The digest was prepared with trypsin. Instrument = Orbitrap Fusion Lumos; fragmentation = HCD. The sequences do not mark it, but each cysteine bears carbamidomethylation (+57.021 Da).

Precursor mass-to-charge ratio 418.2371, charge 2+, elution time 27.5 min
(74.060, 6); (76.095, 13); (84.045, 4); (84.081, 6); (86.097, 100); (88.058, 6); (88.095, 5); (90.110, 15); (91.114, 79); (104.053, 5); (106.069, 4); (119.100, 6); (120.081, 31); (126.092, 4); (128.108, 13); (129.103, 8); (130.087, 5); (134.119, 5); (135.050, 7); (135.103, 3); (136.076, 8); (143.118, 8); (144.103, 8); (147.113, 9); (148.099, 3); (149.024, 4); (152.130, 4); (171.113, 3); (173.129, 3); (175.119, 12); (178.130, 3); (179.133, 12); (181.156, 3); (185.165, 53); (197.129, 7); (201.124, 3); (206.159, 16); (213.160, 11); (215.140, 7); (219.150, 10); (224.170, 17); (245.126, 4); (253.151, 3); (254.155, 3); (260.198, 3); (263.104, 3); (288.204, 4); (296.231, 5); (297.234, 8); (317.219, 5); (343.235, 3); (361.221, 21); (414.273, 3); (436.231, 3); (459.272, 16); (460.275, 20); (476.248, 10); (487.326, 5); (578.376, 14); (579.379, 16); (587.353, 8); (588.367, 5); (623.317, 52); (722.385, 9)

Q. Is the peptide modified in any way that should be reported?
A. Negative.

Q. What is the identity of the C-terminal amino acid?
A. That is arginine (R).

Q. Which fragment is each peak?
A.
- y1 +R, 175.119
- y3 +VS, 361.221
- y4 +D, 476.248
- y5 +F, 623.317
- y6 +V, 722.385
- b2 +IV, 213.160
- y2-17, 245.126
- a2, 185.165
- internal-FD, 263.104
- L/I immonium, 86.097
- F immonium, 120.081

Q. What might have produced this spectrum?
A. IVFDVSR [95%]